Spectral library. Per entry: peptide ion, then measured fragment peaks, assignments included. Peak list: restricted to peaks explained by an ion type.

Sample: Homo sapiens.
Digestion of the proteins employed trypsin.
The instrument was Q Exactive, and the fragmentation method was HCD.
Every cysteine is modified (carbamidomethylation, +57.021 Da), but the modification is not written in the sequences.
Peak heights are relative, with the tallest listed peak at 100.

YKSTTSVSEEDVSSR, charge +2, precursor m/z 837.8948
136.075 10 Imm-Y
175.119 6 y1
189.086 1 int ST
274.155 2 b2-18
275.139 5 b2-17
292.165 37 b2
349.183 6 y3
361.186 2 b3-18
379.196 11 b3
448.250 18 y4
462.233 1 b4-18
480.244 1 b4
545.267 2 y5-18
563.279 8 y5
581.291 5 b5
668.322 2 b6
692.317 6 y6
749.378 2 b7-18
756.362 19 y14^2
767.390 7 b7
821.358 6 y7
828.887 10 precursor-18^2
908.394 50 y8
983.468 2 b9
1007.462 20 y9
1094.494 39 y10
1195.540 30 y11
1227.537 5 b11
1296.588 30 y12
1365.612 12 y13-18
1383.623 100 y13
Probability: 99%

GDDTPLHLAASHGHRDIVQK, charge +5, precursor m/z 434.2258
101.071 31 Imm-Q
110.071 100 Imm-H
129.102 36 y1-18
130.086 20 y1-17
145.060 32 a2
147.113 30 y1
173.055 45 b2
257.160 10 y2-18
258.145 16 y2-17
275.171 8 y2
288.081 6 b3
348.202 20 int PLH
363.867 7 y9^3
461.286 8 int PLHL
476.768 14 y8^2
477.930 11 y13^3
523.617 54 y14^3
532.322 7 int PLHLA
545.297 17 y9^2
561.312 7 y15^3
561.647 11 y15^3+i
588.814 13 y10^2
593.663 26 y16^3
624.333 21 y11^2
659.850 53 y12^2
707.882 7 y13-17^2
716.392 46 y13^2
784.922 23 y14^2
952.527 11 y8
Probability: 99%

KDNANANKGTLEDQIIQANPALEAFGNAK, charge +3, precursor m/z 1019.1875
101.071 5 Imm-Q
129.102 17 y1-18
147.113 4 y1
169.097 3 int PA
200.103 4 int QA
218.150 5 y2
226.118 4 b2-18
242.150 13 int QI
244.093 11 int DQ
244.128 6 b2
313.187 3 int IQA
314.146 5 int QAN
332.192 4 y3
357.176 6 int DQI
373.135 5 int EDQ
389.214 17 y4
411.223 4 int PALE
412.181 3 b4-17
427.229 4 int IQAN
429.209 5 b4
482.263 4 int PALEA
486.220 6 int LEDQ
509.272 7 y10^2
526.225 7 b5-17
536.282 18 y5
543.252 6 b5
597.259 5 b6-17
607.319 22 y6
614.288 9 b6
628.814 5 b12^2
677.321 3 b13-18^2
677.818 3 b13-17^2
686.328 16 b13^2
711.302 5 b7-17
728.330 8 b7
736.361 23 y7
741.351 8 b14-18^2
741.848 15 b14-17^2
750.357 25 b14^2
750.858 27 b14^2+i
797.893 7 b15-18^2
798.390 18 b15-17^2
806.899 30 b15^2
807.400 39 b15^2+i
849.445 22 y8
854.932 7 b16-17^2
856.426 11 b8
863.441 16 b16^2
863.943 21 b16^2+i
913.449 3 b9
918.963 5 b17-17^2
920.483 9 y9
927.471 9 b17^2
927.971 15 b17^2+i
954.483 5 b18-17^2
962.989 6 b18^2
999.516 6 y10-18
1000.514 7 y10-17
1011.502 4 b19-17^2
1011.999 6 b19-17^2+i
1017.535 100 y10
1114.555 4 y11-17
1127.582 5 b11
1131.578 41 y11
1185.590 4 y12-17
1202.616 39 y12
1256.624 6 b12
1312.668 4 y13-18
1313.651 16 y13-17
1330.674 28 y13
1331.677 29 y13+i
1371.648 7 b13
1443.758 23 y14
1444.761 27 y14+i
1499.709 4 b14
1500.712 5 b14+i
1612.793 7 b15
1613.793 7 b15+i
1725.874 4 b16
1726.876 6 b16+i
Probability: 99%

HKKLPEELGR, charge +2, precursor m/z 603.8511
110.071 51 Imm-H
175.119 5 y1
248.150 13 b2-18
257.197 4 int KK
266.161 29 b2
345.224 5 y3
356.144 1 int PEE
370.281 3 int KKL
376.245 3 b3-18
394.255 5 b3
471.274 2 y8^2
474.266 4 y4
489.329 9 b4-18
507.339 9 b4
535.321 14 y9^2
594.845 6 precursor-18^2
683.335 1 y6-17
700.360 55 y6
796.418 1 y7-17
813.444 38 y7
862.476 1 b7
924.513 2 y8-17
941.539 100 y8
1069.633 17 y9
Probability: 99%